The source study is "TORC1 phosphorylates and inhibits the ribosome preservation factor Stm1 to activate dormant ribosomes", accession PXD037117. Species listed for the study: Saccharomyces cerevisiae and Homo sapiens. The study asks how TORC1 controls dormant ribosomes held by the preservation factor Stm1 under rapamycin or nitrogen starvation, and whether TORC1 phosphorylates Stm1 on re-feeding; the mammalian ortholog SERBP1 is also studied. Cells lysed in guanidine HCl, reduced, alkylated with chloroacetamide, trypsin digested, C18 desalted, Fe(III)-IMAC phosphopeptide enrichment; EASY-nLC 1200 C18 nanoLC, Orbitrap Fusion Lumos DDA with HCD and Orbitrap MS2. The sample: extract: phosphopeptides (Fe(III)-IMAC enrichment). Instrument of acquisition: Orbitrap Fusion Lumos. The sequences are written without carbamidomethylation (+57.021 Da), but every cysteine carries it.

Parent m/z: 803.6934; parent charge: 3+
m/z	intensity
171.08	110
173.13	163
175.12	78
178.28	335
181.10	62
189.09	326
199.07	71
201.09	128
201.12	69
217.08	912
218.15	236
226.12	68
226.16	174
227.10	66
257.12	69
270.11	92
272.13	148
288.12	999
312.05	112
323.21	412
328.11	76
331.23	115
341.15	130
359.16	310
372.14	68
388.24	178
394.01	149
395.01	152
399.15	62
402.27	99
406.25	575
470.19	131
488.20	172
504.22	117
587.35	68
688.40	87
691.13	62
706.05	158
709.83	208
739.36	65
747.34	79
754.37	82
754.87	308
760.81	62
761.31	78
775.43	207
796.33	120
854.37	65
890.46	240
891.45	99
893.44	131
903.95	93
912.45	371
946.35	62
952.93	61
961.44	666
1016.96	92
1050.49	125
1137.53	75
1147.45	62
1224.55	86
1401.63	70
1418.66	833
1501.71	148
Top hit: SEAAEPPKT(ph)PPSSCDSTNAAIAK (0.99)
Formula: C96H158N27O41PS; Calculated monoisotopic mass: 2408.0567 Da; Precursor error: +0.7 ppm; Share of listed intensity explained: 71%; Cleavages seen: 15 of 22; Observed mass: 2408.058 Da
Ion assignments:
189.09  a2
199.07  b2-H2O
201.09  internal-EA
201.12  y2-NH3
217.08  b2
218.15  y2
226.16  internal-PK
227.10  internal-EP
257.12  internal-NAA
270.11  b3-H2O
272.13  internal-EAA
288.12  b3
323.21  internal-PPK
331.23  y3
341.15  b4-H2O
359.16  b4
402.27  y4
470.19  b5-H2O
488.20  b5
504.22  internal-PPKT(ph)
587.35  y6
688.40  y7
709.83  y14++
775.43  y8
890.46  y9
891.45  y9 isotope
893.44  b9-H3PO4
912.45  y18-H3PO4++
952.93  y18-NH3++
961.44  y18++
1016.96  y19-H2O++
1050.49  y10
1137.53  y11
1224.55  y12
1401.63  y14-NH3
1418.66  y14
1501.71  y15-H3PO4